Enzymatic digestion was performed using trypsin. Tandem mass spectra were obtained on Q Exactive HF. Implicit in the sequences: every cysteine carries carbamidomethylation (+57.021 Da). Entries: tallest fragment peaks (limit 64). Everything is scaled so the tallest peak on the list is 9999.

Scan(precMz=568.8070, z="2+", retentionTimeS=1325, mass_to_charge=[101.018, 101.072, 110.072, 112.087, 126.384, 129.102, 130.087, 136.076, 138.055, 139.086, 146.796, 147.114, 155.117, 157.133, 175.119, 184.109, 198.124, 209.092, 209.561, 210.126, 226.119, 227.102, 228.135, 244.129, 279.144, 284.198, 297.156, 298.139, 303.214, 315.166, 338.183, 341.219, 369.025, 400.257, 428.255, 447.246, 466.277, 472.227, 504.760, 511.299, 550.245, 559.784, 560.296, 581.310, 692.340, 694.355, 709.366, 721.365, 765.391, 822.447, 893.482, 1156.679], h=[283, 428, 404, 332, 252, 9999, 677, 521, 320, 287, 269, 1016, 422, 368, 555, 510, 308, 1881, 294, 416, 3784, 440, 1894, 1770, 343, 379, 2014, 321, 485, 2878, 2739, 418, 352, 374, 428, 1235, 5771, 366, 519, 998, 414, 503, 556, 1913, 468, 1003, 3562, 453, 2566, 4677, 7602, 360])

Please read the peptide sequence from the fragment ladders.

The neutral mass is 1135.599 Da for the 2+ precursor at m/z 568.8070.

The y series goes from the C-terminus, and its starting value is water plus a proton (19.018):
y1 147.114: +128.096 = K
y2 303.214: +156.100 = R
y3 466.277: +163.063 = Y
y4 581.310: +115.033 = D
y5 709.366: +128.056 = Q
y6 822.447: +113.081 = L/I
y7 893.482: +71.035 = A
Final y -> MH+: 243.12 = a gap that fits D + K, or R + S (order open)

b series, read from the N-terminus, beginning at a proton (1.007):
b2 244.129: +243.122 = a gap that fits D + K, or R + S (order open)
b3 315.166: +71.037 = A
b4 428.255: +113.089 = L/I

From these steps alone: <gap 243.122>ALQDYRK. Any L could be I.

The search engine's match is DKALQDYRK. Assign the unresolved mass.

Gap 243.122 -> DK (243.122)
Total: 1135.599 Da calculated, 1135.599 Da from the precursor.

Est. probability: 0.99
Annotation:
| m/z | ion |
|---|---|
| 147.114 | y1 |
| 303.214 | y2 |
| 466.277 | y3 |
| 581.310 | y4 |
| 709.366 | y5 |
| 822.447 | y6 |
| 893.482 | y7 |
| 447.246 | y7^2 |
| 511.299 | y8^2 |
| 244.129 | b2 |
| 315.166 | b3 |
| 428.255 | b4 |
| 129.102 | y1-H2O |
| 130.087 | y1-NH3 |
| 692.340 | y5-NH3 |
| 226.119 | b2-H2O |
| 227.102 | b2-NH3 |
| 297.156 | b3-H2O |
| 298.139 | b3-NH3 |
| 400.257 | a4 |
| 560.296 | p-NH3^2 |
| 101.072 | imm(Q) |
| 112.087 | imm(R-NH3) |
| 136.076 | imm(Y) |